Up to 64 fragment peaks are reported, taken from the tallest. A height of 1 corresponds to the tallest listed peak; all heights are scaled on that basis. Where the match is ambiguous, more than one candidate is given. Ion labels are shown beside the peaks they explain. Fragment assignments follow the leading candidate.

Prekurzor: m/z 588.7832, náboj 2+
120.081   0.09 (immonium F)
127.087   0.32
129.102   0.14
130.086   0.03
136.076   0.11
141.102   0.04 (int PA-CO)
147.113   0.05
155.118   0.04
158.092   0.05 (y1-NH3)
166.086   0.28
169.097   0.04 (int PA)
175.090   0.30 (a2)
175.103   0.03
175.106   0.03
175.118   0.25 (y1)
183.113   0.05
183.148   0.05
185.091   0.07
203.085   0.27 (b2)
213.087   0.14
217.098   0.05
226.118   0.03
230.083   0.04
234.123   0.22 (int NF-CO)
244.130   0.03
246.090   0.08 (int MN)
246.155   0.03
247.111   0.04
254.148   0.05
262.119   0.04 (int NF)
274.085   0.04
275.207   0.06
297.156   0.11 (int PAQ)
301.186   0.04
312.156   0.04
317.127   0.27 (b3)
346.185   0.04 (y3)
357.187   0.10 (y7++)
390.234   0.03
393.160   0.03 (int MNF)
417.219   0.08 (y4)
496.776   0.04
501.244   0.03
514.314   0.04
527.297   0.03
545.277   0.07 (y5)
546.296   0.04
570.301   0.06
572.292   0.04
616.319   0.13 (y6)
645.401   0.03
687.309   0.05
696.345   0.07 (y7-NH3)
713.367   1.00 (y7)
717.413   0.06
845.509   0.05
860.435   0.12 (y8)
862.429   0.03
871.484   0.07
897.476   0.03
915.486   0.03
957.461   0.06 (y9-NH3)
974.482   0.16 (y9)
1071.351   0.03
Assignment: AMNFPAQAGNR, probability 99%
Mods: none
Monoisotopic mass: 1175.5506 Da
Matched intensity: 59%
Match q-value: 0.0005
Precursor neutral mass: 1175.552 Da
Stretches of unproven order: A1-M2, G9-N10

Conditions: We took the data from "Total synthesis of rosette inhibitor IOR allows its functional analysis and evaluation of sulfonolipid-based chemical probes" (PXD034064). Proteolysis was carried out with trypsin.